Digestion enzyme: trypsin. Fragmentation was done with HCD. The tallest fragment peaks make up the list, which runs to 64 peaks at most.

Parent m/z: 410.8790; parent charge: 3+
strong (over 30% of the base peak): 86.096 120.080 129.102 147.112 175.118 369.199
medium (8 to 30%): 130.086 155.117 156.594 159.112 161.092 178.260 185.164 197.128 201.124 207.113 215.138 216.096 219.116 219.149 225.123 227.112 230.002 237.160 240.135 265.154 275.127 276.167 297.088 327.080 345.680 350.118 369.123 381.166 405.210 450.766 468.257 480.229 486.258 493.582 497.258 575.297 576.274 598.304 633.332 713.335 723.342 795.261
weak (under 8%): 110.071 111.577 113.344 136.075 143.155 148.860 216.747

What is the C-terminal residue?
R, that is, arginine.

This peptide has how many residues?
10 residues.

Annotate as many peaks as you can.
- y1, 175.12
- y2²⁺, 156.59
- y3, 369.20
- y4, 497.26
- y5, 598.30
- y6, 713.34
- b2, 276.17
- b3, 405.21
- b5, 633.33
- y4-NH3, 480.23
- int(KEID), 486.26
- immonium L/I, 86.10
- immonium H, 110.07
- immonium F, 120.08

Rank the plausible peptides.
1. FKEIDTQGHR: very strong

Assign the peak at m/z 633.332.
Assignment for m/z 633.332: b5, i.e. the first 5 residues (FKEID), charge 1+.

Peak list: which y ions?
y1, y2, y3, y4, y5 and y6.

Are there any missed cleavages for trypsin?
1 skipped, after K2.